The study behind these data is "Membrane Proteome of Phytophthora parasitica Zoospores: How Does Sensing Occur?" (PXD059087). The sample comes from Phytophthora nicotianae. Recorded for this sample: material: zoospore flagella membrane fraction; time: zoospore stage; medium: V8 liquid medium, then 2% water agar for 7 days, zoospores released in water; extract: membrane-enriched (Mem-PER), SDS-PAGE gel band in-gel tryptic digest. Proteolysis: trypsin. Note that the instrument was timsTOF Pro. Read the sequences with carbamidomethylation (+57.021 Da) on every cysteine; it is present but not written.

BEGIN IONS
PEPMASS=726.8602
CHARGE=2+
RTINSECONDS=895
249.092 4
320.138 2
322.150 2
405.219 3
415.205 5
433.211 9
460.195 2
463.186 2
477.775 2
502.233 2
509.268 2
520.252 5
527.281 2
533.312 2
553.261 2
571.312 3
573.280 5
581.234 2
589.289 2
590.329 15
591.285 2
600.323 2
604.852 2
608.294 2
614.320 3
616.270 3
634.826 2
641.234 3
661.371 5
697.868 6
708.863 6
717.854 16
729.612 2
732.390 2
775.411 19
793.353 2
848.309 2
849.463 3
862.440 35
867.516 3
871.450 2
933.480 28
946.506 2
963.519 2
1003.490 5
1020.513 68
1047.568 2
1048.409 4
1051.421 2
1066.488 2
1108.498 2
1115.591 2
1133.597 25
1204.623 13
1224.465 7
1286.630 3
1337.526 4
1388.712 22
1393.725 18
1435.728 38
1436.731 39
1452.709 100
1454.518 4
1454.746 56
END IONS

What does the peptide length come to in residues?
Peptide length = 15 residues.

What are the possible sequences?
M[Oxidation]TALSASNAGTSLGR
P(correct): 99%

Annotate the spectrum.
{"b2+": 249.09, "a4+": 405.22, "b4-H2O+": 415.21, "b4+": 433.21, "b5-H2O+": 502.23, "b5+": 520.25, "y5+": 533.31, "b6-H2O+": 573.28, "y6+": 590.33, "b6+": 591.29, "b7-CH4SO+": 614.32, "y7+": 661.37, "parent-H2O++": 717.85, "y8+": 775.41, "y9+": 862.44, "y10+": 933.48, "y11-NH3+": 1003.49, "y11+": 1020.51, "b12+": 1108.50, "y12-H2O+": 1115.59, "y12+": 1133.60, "y13+": 1204.62}

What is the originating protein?
Transport protein sec1 protein (AM587_10005690, A0A0W8CGM9), residues 278 to 292 (shared; other genes: 2).

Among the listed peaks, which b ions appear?
b2, b4, b5, b6 and b12.